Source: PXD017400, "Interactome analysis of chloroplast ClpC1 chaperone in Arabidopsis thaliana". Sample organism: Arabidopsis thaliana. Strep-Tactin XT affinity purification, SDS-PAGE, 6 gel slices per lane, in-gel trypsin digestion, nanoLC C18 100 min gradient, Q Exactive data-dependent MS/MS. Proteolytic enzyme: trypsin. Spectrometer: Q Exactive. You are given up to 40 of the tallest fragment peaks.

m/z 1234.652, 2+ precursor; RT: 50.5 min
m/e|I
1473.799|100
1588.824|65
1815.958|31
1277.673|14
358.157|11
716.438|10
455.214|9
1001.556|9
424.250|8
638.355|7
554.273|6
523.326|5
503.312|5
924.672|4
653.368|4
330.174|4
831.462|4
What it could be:
1. (+27.99)-SEIPVVQVDPVFEGLDGGVGSLVK: 20%
2. S(+27.99)EIPVVQVDPVFEGLDGGVGSLVK: 15%
3. something else: 65%
Peak identities (best match): [(503.312, "y5"), (716.438, "y8"), (831.462, "y9"), (1001.556, "y11"), (1277.673, "y13"), (1473.799, "y15"), (1588.824, "y16"), (1815.958, "y18"), (358.157, "b3"), (455.214, "b4"), (554.273, "b5"), (523.326, "internal-PVVQV"), (638.355, "internal-PVVQVD")]